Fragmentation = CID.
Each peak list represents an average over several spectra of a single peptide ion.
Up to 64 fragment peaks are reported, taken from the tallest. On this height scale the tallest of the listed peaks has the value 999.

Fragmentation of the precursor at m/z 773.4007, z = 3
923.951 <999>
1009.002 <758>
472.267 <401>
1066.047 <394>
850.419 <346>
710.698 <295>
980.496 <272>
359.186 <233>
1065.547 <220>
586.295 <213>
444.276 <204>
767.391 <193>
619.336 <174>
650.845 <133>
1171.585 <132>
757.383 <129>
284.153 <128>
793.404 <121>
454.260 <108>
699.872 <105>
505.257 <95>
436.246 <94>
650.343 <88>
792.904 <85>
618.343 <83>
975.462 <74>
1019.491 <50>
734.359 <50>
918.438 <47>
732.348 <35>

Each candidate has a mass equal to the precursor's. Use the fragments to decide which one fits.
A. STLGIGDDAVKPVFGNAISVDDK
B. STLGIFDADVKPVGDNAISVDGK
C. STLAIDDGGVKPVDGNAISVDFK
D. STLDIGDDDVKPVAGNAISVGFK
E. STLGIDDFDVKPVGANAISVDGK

Answer: B
Matched b and y ion counts: 7 for A, 20 for B, 2 for C, 2 for D and 8 for E.

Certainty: almost certain, 99%
Assigned peaks:
923.951  y18++
1009.002  y20++
472.267  b5
1066.047  y21++ isotope
850.419  y17++
710.698  y21+++
980.496  y19++
359.186  b4
1065.547  y21++
586.295  y12++
444.276  a5
767.391  parent-H2O+++
619.336  b6
650.845  y13++ isotope
1171.585  y12
757.383  y15++
284.153  b3-H2O
793.404  y16++ isotope
454.260  b5-H2O
699.872  y14++
505.257  y5
650.343  y13++
792.904  y16++
618.343  y6
975.462  y10
1019.491  b10
734.359  b7
918.438  y9